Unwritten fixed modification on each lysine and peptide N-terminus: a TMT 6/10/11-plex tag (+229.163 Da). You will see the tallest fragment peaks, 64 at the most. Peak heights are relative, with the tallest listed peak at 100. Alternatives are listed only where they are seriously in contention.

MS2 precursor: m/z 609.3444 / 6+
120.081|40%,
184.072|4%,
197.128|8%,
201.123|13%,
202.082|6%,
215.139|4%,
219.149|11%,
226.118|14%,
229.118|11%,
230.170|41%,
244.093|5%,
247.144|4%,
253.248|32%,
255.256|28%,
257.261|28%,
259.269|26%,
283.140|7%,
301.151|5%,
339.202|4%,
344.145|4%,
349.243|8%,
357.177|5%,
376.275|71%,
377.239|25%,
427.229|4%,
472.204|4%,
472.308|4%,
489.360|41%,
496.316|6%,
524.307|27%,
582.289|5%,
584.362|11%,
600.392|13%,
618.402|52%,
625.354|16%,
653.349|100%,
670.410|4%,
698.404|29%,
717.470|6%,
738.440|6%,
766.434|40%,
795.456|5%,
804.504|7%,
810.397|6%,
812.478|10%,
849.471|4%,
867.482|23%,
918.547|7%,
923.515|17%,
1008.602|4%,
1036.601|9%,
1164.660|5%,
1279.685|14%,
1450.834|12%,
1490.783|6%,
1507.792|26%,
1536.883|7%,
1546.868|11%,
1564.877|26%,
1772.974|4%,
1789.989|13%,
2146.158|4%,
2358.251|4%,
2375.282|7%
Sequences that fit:
- FFEITPEKNPQLQDLDIFVNSVEIK, 99%
Calculated monoisotopic mass: 3650.0216 Da; Bond coverage: 15 of 24; Measured neutral mass: 3650.023 Da; Residues the ladder does not order: P6-K8, P10-Q11, L12-D14, L15-V19
Fragment assignments: 376.275 -> y1; 489.360 -> y2; 618.402 -> y3; 717.470 -> y4; 804.504 -> y5; 918.547 -> y6; 377.239 -> b1; 524.307 -> b2; 653.349 -> b3; 766.434 -> b4; 867.482 -> b5; 1450.834 -> b8; 1564.877 -> b9; 1789.989 -> b11; 2146.158 -> b14; 600.392 -> y3-H2O; 849.471 -> b5-H2O; 1546.868 -> b9-H2O; 1772.974 -> b11-NH3; 349.243 -> a1; 496.316 -> a2; 625.354 -> a3; 738.440 -> a4; 1536.883 -> a9; 184.072 -> int. NS-H2O; 197.128 -> int. IT-H2O; 201.123 -> int. DL-CO; 202.082 -> int. NS; 215.139 -> int. IT; 219.149 -> int. FV-CO; 226.118 -> int. PQ; 229.118 -> int. DL; 244.093 -> int. QD; 247.144 -> int. FV; 283.140 -> int. VNS-H2O; 301.151 -> int. VNS; 339.202 -> int. PQL; 344.145 -> int. DLD; 357.177 -> int. LQD; 472.204 -> int. QDLD; 472.308 -> int. KN; 582.289 -> int. PQLQD; 584.362 -> int. PEK; 698.404 -> int. PEKN; 795.456 -> int. PEKNP; 923.515 -> int. PEKNPQ; 120.081 -> imm. F; 230.170 -> whole tag

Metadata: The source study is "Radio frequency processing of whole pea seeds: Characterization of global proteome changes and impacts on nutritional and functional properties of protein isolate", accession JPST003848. The origin of the sample is Lathyrus oleraceus subsp. oleraceus. The sample: material: seed protein isolate. Proteins were proteolysed with trypsin. Measurements were performed with Q Exactive as the instrument.